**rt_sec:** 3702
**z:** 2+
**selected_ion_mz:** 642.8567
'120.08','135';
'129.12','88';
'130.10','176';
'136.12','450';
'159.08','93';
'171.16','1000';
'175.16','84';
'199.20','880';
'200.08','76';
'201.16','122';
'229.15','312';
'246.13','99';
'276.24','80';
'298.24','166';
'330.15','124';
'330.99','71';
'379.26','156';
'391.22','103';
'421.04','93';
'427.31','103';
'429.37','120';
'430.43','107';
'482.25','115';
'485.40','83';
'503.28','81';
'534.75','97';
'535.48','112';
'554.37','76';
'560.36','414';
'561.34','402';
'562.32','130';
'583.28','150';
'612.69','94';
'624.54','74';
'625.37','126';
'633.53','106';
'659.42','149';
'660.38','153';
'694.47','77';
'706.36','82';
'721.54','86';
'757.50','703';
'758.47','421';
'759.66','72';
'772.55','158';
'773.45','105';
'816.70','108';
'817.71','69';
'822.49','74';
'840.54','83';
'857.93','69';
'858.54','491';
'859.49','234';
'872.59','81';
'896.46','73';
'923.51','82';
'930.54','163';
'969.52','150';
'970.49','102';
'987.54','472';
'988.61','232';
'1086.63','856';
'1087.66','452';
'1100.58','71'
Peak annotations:
mz,ion
276.24,y2 +EK
391.22,y3 +N[+0.9840]
561.34,y5 +GL
660.38,y6 +V
757.50,y7 +P
379.26,y7++
858.54,y8 +T
987.54,y9 +E
1086.63,y10 +V
199.20,b2 +VV
298.24,b3 +V
427.31,b4 +E
625.37,b6 +TP
129.12,y1-H2O
130.10,y1-NH3
840.54,y8-H2O
969.52,y9-H2O
171.16,a2
562.32,y5 M+1
758.47,y7 M+1
859.49,y8 M+1
988.61,y9 M+1
1087.66,y10 M+1
Assignment: VVVETPVGLN[+0.9840]EK
Posterior probability: 90%
Modified residues: deamidation on N10
Calculated mass: 1283.6973 Da
Mass error: +1.2 ppm
Matched intensity: 61%
Cleavages seen: 8 of 11
Neutral mass: 1283.699 Da
Order taken from the database: G8-L9, E11-K12

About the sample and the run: Enzyme used for proteolysis: trypsin. Measured on Orbitrap Fusion (HCD). Expect fragment mass errors of up to 0.5 m/z.